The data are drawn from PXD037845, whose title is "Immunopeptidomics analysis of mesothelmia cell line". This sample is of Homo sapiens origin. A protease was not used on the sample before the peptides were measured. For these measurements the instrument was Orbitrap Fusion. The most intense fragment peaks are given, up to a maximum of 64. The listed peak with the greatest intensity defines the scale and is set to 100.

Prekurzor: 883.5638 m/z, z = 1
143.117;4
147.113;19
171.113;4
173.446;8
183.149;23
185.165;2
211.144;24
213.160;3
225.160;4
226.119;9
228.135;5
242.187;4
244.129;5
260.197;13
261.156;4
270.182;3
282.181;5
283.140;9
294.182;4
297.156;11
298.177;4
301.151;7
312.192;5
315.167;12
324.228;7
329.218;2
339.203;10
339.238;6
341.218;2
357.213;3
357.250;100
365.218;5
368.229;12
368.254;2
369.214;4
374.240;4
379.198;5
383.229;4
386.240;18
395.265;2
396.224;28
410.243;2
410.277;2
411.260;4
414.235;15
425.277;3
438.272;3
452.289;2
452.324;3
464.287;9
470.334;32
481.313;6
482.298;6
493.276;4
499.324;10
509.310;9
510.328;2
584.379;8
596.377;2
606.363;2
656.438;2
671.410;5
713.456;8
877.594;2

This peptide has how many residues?
It has 9 residues.

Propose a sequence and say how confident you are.
GIGSVLPLK 99%

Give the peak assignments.
143.117: a_2, 147.113: y_1, 171.113: b_2, 183.149: int. LP-CO, 185.165: int. VL-CO, 211.144: int. LP, 213.160: int. VL, 226.119: int. GSV-H2O, 228.135: b_3, 242.187: y_2-H2O, 244.129: int. GSV, 260.197: y_2, 297.156: b_4-H2O, 315.167: b_4, 324.228: int. LPL, 339.238: y_3-H2O, 357.213: int. IGSV, 357.250: y_3, 386.240: a_5, 396.224: b_5-H2O, 414.235: b_5, 452.324: y_4-H2O, 470.334: y_4, 509.310: b_6-H2O, 606.363: b_7-H2O, 656.438: y_6, 713.456: y_7

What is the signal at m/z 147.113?
The signal at m/z 147.113 corresponds to y_1, namely the last residue (K), charge 1+.

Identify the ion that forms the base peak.
m/z 357.250 represents y_3, namely the last 3 residues (PLK), charge 1+.

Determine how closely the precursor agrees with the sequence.
theoretical_mz=883.5611; error=+3.0 ppm.

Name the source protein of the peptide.
Ribonucleoprotein PTB-binding 2 (RAVER2, Q9HCJ3), residues 450 to 458.